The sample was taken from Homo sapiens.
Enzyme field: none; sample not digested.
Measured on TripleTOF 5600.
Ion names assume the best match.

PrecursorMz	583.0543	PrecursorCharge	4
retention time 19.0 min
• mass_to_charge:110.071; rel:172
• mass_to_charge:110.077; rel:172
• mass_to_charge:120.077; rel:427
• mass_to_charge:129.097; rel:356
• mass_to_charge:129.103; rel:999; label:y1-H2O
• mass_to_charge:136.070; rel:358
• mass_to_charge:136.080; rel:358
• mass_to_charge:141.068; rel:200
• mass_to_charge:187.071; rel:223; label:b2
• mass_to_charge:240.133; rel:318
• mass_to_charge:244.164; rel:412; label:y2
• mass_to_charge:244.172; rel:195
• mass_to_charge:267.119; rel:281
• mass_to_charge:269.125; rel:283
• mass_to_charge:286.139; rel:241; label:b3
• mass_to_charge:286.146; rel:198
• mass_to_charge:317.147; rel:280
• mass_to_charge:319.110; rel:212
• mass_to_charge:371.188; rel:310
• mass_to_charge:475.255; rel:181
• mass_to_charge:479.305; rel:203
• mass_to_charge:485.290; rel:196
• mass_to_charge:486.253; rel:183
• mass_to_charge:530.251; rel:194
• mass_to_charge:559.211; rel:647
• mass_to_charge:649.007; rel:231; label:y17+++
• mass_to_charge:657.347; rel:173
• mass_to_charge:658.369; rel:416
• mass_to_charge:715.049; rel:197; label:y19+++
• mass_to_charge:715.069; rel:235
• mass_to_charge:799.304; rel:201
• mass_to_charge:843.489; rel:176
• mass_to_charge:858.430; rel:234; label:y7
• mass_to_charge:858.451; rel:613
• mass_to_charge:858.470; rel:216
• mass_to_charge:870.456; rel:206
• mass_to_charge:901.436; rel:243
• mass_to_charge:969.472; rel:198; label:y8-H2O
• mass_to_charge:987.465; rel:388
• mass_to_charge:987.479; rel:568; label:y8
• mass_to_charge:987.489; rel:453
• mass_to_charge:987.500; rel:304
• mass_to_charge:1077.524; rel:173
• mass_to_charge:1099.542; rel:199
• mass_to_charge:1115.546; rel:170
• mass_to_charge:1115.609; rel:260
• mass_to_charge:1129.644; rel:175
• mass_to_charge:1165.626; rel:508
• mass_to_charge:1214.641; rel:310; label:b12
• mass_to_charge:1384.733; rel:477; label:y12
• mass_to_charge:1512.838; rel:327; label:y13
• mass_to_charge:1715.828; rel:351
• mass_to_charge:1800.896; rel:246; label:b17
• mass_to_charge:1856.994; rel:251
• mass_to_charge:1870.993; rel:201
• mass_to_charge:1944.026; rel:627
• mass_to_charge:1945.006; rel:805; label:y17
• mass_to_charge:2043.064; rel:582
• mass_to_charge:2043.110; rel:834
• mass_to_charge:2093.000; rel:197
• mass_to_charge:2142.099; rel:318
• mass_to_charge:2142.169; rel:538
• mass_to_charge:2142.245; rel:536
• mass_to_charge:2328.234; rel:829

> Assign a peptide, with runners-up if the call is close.
GEVVSCLEKGLVKEAEEREPK
Confidence: almost certain

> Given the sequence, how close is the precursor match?
The m/z calculates to 583.0572, so the error is -4.9 ppm.

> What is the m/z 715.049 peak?
That peak, m/z 715.049, is y19+++: the last 19 residues (VVSCLEKGLVKEAEEREPK), charge 3+.